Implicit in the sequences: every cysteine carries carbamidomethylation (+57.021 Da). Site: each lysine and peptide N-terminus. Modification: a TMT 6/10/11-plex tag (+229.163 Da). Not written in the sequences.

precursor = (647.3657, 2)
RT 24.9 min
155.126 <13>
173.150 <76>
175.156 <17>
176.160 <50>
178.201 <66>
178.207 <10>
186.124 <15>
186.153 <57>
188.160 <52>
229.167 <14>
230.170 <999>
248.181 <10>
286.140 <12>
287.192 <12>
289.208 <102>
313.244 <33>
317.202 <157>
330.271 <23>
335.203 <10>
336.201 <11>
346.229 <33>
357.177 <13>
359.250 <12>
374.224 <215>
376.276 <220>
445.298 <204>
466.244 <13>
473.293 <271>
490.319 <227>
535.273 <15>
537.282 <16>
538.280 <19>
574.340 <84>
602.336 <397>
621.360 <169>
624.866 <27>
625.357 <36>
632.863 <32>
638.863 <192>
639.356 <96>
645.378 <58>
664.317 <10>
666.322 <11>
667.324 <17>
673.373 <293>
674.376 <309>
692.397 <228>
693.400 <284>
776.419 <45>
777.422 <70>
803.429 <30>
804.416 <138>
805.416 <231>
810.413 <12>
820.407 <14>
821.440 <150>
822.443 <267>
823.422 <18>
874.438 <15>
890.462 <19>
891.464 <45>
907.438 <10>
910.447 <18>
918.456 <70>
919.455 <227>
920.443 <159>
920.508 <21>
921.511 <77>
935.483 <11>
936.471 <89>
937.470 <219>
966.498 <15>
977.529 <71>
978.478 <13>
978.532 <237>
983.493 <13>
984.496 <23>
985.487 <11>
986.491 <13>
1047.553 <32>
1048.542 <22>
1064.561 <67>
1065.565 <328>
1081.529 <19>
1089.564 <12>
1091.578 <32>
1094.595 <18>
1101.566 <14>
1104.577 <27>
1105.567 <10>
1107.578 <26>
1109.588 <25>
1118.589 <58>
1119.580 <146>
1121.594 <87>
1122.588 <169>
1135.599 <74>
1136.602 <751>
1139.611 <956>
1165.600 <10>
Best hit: SGVEAMNK, probability 99%
Mods: only the fixed ones
Chemical formula: C49[13C]8H98N12[15N]2O17S
Precursor mass error: +0.3 ppm
Share of listed intensity explained: 40%
Protein: 2,4-dienoyl-CoA reductase [(3E)-enoyl-CoA-producing], mitochondrial (Decr1, Q9CQ62)
Organism: Mus musculus
Stretches of unproven order: none
Assigned peaks:
  230.170 whole tag
  286.140 internal GVE
  289.208 a1
  317.202 b1
  346.229 a2
  357.177 internal GVEA
  359.250 y1-17
  374.224 b2
  376.276 y1
  445.298 a3
  473.293 b3
  490.319 y2
  574.340 a4
  602.336 b4
  621.360 y3
  645.378 a5
  673.373 b5
  692.397 y4
  776.419 a6
  803.429 y5-18
  804.416 b6
  821.440 y5
  890.462 a7
  918.456 b7
  920.508 y6
  977.529 y7

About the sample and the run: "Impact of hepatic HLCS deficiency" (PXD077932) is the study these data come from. Organism: Mus musculus. Experimental condition: run type: fraction series; material: liver; genotype: Hlcs floxed; time: 24 h fasted; tmt mix: eGFP-injected control and iCre-injected Hlcs liver knockout; fraction: 2. Digestion of the proteins employed trypsin. The instrument in this experiment was Orbitrap Fusion Lumos; ions were fragmented by HCD.